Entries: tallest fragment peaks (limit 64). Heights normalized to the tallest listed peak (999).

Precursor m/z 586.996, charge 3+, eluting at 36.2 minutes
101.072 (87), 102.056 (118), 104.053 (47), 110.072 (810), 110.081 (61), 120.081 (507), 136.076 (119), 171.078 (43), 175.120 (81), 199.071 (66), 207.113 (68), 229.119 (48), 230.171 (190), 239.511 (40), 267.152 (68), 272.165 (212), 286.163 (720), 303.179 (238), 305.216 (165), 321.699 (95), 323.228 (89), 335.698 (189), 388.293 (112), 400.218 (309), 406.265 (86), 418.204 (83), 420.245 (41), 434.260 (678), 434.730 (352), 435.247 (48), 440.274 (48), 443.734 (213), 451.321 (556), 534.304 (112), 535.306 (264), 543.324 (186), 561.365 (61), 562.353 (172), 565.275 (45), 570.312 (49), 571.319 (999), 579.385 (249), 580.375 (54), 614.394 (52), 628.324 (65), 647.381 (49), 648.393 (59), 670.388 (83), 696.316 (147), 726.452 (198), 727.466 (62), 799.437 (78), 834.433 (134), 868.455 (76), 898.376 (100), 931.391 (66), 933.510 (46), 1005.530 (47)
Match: [TMTpro]-EHVESFFQK[TMTpro]
Conf.: high
Cleavages seen: 8 of 8
Taxon: Mus musculus
Ions assigned: {"Q immonium": 101.072, "E immonium": 102.056, "H immonium": 110.072, "F immonium": 120.081, "internal VE": 229.119, "b2^2+": 286.163, "tag ion": 305.216, "b3^2+": 335.698, "b4^2+": 400.218, "a1": 406.265, "b1": 434.260, "b5-H2O^2+": 434.730, "b5^2+": 443.734, "y1": 451.321, "a2": 543.324, "y2-NH3": 562.353, "b2": 571.319, "y2": 579.385, "b3": 670.388, "y3": 726.452, "b4": 799.437, "b5-H2O": 868.455}

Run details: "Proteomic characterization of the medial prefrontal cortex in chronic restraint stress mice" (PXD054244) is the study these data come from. The biological source of the sample is Mus musculus. Peptides were generated by digestion with trypsin. MS instrument: Orbitrap Fusion Lumos.